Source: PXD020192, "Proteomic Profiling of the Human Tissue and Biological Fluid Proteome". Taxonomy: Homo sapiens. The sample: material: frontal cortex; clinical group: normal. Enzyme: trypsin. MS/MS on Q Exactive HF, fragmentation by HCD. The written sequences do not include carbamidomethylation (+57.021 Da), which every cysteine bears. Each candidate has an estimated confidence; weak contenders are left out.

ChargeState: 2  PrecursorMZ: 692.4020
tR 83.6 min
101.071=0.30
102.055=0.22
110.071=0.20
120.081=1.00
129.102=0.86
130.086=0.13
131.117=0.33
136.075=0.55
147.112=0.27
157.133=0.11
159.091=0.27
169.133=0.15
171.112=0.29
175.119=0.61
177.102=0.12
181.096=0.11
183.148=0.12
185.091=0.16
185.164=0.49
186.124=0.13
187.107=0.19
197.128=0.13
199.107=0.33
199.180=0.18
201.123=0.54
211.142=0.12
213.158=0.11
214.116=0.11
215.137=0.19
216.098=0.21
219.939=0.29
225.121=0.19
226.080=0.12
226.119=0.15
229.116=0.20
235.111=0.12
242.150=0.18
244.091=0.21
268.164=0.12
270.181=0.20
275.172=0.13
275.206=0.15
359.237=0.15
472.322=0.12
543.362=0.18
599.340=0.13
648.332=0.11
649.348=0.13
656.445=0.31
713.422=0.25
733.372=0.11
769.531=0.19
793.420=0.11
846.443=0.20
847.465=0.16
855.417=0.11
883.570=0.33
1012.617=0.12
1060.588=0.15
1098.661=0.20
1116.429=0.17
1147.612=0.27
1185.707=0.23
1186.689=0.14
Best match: TPSSQNLLALLAR
Confidence: 0.99
Modified residues: none
Elemental formula: C60H106N18O19
Precursor error: +0.9 ppm
Share of listed intensity explained: 22%
Bond coverage: 9 of 12
Protein's organism: Homo sapiens
Neutral mass: 1382.789 Da
Peak assignments: 101.071 (imm(Q)) | 171.112 (a2) | 175.119 (y1) | 181.096 (b2-H2O) | 199.107 (b2) | 359.237 (y3) | 472.322 (y4) | 543.362 (y5) | 656.445 (y6) | 769.531 (y7) | 883.570 (y8) | 1098.661 (y10)